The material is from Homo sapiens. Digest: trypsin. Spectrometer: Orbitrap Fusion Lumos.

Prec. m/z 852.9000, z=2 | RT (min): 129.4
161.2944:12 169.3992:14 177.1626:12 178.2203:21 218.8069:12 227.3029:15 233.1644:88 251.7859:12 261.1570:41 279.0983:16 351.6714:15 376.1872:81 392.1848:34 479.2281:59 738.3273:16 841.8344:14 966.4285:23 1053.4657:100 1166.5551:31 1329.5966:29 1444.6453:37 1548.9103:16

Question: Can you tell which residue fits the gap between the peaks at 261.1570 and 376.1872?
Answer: Observed 115.0302, residue mass 115.0269, matched to aspartate (D).

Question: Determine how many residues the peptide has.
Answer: 14 residues long.

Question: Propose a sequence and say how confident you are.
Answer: FLDYLSDLC[Carbamidomethyl]VSMNK
Chance of being right: 99%

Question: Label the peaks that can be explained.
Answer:
  233.1644 a2
  261.1570 b2
  279.0983 int. DY
  376.1872 b3
  479.2281 y4
  738.3273 y6
  966.4285 y8
  1053.4657 y9
  1166.5551 y10
  1329.5966 y11
  1444.6453 b12

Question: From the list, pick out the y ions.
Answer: y4, y6, y8, y9, y10 and y11.

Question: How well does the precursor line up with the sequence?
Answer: theoretical_mz=852.9022; error=-2.6 ppm.